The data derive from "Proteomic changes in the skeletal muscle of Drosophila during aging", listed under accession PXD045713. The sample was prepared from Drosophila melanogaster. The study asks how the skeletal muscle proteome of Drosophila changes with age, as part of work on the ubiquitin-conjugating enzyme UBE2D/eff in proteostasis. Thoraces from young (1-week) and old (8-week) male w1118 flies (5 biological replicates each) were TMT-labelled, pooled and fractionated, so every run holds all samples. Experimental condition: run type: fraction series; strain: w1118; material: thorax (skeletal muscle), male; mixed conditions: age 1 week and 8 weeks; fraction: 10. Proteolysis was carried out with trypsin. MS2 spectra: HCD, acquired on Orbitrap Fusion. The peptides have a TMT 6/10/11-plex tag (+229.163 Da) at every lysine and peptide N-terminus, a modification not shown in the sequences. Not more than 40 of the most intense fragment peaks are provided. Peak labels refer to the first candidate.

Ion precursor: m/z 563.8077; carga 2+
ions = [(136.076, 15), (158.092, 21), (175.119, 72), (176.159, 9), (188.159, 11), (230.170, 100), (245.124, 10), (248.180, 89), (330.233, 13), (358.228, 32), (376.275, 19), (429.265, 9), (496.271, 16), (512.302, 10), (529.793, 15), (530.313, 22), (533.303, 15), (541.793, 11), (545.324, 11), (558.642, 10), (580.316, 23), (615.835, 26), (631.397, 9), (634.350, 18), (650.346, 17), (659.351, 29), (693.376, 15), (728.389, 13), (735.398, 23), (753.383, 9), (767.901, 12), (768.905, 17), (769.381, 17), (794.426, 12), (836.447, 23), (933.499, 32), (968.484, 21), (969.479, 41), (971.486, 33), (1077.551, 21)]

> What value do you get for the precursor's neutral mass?
1125.601 Da, which is the difference m/z − 1.00728 multiplied by 2.

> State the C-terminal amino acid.
It is arginine (R).

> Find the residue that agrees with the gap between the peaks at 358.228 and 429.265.
For a gap of 71.037, the match is alanine (A), with residue mass 71.037.

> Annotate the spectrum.
175.119 y1, 769.381 y7, 358.228 b1, 429.265 b2, 530.313 b3, 693.376 b4, 794.426 b5, 158.092 y1-NH3, 512.302 b3-H2O, 330.233 a1, 136.076 immonium Y, 230.170 intact tag

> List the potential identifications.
{"QATYTTGR": "99%"}

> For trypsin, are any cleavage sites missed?
None were missed.

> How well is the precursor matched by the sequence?
With a calculated m/z of 563.8063, the error comes to +2.4 ppm.